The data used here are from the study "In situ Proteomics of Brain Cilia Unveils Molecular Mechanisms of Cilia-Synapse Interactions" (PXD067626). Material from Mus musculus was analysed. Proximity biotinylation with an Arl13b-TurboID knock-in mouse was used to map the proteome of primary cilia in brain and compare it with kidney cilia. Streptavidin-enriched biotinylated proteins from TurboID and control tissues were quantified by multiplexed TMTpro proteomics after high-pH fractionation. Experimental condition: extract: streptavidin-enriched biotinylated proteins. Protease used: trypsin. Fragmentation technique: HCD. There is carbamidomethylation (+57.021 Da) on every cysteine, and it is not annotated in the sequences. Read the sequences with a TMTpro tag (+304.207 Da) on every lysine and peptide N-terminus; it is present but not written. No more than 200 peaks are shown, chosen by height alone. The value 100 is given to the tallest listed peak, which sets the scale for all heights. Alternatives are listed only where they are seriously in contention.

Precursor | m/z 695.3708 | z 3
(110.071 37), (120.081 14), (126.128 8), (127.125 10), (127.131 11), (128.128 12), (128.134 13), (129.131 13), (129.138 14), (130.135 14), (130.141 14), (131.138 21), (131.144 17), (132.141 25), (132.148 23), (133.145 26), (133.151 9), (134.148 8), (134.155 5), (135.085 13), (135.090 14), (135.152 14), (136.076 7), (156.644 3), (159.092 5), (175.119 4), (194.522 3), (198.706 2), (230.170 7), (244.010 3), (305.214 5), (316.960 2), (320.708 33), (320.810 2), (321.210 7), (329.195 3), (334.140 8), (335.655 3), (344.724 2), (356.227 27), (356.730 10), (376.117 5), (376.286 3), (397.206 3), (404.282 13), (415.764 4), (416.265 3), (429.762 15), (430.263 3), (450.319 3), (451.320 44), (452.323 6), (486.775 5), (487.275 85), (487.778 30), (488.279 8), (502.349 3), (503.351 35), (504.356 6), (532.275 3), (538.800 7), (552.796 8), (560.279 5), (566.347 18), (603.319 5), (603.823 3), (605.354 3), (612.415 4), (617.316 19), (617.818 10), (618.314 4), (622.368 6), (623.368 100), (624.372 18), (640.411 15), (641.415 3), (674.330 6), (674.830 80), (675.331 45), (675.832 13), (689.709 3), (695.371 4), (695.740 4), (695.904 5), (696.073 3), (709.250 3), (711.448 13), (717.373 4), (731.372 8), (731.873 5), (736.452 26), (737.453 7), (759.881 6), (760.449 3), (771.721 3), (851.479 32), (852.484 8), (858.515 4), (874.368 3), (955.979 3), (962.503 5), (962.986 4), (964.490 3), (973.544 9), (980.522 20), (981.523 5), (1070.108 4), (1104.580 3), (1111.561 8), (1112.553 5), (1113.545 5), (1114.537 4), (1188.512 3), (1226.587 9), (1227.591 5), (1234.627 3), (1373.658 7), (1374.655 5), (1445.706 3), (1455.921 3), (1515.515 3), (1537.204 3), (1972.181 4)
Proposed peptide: VVHAFDMEDLGDK
Estimated confidence: confident
Elemental formula: C80[13C]14H148N18[15N]4O28S
Precursor error: +0.0 ppm
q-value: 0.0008
Interpreted peaks: {"110.07": "imm. H", "120.08": "imm. F", "126.13": "reporter ion", "127.13": "reporter ion", "127.13": "reporter ion", "128.13": "reporter ion", "128.13": "reporter ion", "129.13": "reporter ion", "129.14": "reporter ion", "130.14": "reporter ion", "130.14": "reporter ion", "131.14": "reporter ion", "131.14": "reporter ion", "132.14": "reporter ion", "132.15": "reporter ion", "133.15": "reporter ion", "133.15": "reporter ion", "134.15": "reporter ion", "134.16": "reporter ion", "135.15": "reporter ion", "305.21": "intact tag", "320.71": "b3^2", "321.21": "b3^2 isotope", "334.14": "internal-AFD", "356.23": "b4^2", "356.73": "b4^2 isotope", "376.12": "internal-DME", "376.29": "a1", "404.28": "b1", "429.76": "b5^2", "430.26": "b5^2 isotope", "451.32": "y1", "452.32": "y1 isotope", "487.28": "b6^2", "487.78": "b6^2 isotope", "488.28": "b6^2 2nd isotope", "503.35": "b2", "504.36": "b2 isotope", "552.80": "b7^2", "566.35": "y2", "605.35": "y3-18", "612.42": "a3", "617.32": "b8^2", "617.82": "b8^2 isotope", "618.31": "b8^2 2nd isotope", "623.37": "y3", "624.37": "y3 isotope", "640.41": "b3", "641.42": "b3 isotope", "674.83": "b9^2", "675.33": "b9^2 isotope", "675.83": "b9^2 2nd isotope", "695.37": "p^3", "711.45": "b4", "731.37": "b10^2", "731.87": "b10^2 isotope", "736.45": "y4", "737.45": "y4 isotope", "759.88": "b11^2", "851.48": "y5", "852.48": "y5 isotope", "858.52": "b5", "962.50": "y6-18", "973.54": "b6", "980.52": "y6", "981.52": "y6 isotope", "1104.58": "b7", "1111.56": "y7", "1226.59": "y8", "1227.59": "y8 isotope", "1373.66": "y9", "1374.66": "y9 isotope"}